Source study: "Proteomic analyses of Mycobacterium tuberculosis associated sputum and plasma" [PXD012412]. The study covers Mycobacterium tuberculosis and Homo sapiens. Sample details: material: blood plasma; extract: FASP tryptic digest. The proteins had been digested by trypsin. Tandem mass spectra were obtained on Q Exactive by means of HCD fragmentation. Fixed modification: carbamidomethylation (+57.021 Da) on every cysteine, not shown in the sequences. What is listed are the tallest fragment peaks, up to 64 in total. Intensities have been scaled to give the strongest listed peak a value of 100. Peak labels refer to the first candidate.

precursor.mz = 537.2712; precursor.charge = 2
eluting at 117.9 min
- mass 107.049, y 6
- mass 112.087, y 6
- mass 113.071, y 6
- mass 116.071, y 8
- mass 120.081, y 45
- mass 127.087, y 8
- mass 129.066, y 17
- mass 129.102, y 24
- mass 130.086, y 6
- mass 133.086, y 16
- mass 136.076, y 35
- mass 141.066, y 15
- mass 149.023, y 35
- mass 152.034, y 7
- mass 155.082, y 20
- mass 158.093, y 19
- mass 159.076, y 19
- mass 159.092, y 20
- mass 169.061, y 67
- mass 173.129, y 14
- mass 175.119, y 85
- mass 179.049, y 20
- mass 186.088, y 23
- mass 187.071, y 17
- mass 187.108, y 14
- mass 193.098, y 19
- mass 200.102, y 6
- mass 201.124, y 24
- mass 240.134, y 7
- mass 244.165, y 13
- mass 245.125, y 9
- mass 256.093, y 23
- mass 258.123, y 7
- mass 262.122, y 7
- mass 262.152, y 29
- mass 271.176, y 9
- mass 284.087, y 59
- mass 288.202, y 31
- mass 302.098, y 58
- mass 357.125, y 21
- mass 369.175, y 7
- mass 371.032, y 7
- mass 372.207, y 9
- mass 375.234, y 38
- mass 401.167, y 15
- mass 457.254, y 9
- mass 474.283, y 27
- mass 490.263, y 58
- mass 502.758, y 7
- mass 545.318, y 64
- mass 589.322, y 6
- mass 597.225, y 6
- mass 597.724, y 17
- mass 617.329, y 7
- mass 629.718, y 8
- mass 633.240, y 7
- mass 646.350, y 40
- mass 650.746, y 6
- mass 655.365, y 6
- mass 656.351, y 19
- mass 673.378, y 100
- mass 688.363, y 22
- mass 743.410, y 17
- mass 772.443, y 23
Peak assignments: 175.119: y1 +R, 288.202: y2 +I, 474.283: y3 +W, 545.318: y4 +A, 673.378: y5 +Q, 772.443: y6 +V, 187.071: b2 +(fo)-GT, 302.098: b3 +D, 401.167: b4 +V, 158.093: y1-NH3, 271.176: y2-NH3, 457.254: y3-NH3, 656.351: y5-NH3, 169.061: b2-H2O, 284.087: b3-H2O, 159.076: a2, 200.102: internal QA, 258.123: internal AW, 112.087: imm(R-NH3), 159.092: imm(W)
Top candidate: (fo)-GTDVQAWIR
Probability correct: 90%
Mods: formylation on the N-terminus
Chemical formula: C47H72N14O15
Calculated monoisotopic mass: 1072.5302 Da
Precursor mass error: -2.2 ppm
Matched intensity: 47%
Bonds covered: 7 of 8
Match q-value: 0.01
Protein: Lysozyme C (LYZ, P00698)
Protein's organism: Gallus gallus
Neutral mass: 1072.528 Da
Residues whose order the peaks leave open: G1-T2